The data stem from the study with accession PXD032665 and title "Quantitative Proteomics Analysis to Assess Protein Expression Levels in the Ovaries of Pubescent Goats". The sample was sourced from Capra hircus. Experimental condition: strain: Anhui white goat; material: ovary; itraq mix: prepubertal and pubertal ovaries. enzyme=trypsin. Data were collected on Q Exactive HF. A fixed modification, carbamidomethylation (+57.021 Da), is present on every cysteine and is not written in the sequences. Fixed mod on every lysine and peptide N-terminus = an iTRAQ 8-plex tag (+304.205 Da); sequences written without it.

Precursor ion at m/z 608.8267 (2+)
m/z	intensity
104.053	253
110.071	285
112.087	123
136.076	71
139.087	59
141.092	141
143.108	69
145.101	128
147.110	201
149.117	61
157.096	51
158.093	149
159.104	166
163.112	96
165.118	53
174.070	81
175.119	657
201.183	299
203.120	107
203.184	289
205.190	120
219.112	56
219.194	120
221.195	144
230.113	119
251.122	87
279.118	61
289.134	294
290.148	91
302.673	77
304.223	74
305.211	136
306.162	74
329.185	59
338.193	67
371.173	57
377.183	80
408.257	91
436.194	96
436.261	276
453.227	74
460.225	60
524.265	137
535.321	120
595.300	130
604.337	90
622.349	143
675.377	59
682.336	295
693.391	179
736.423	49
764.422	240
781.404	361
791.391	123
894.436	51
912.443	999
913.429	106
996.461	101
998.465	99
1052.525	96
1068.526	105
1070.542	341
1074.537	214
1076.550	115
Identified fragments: imm(M) at 104.053, imm(R-NH3) at 112.087, y1-NH3 at 158.093, y1 at 175.119, int(SAA) at 230.113, y2-NH3 at 289.134, int(AAF) at 290.148, cleaved tag at 305.211, y2 at 306.162, int(VSAA) at 329.185, int(SAAF) at 377.183, a1 at 408.257, y3-NH3 at 436.194, b1 at 436.261, y3 at 453.227, y4 at 524.265, b2 at 535.321, y5 at 595.300, b3-H2O at 604.337, b3 at 622.349, b4-H2O at 675.377, y6 at 682.336, b4 at 693.391, b5 at 764.422, y7 at 781.404
Likeliest peptide: MVSAAFMR (very high, 99%)
Calculated mass: 1215.6411 Da; Precursor error: -1.8 ppm; Matched intensity: 44%; Backbone bonds with an ion: 7 of 7; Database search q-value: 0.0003; Measured neutral mass: 1215.639 Da; Residues whose order the peaks leave open: none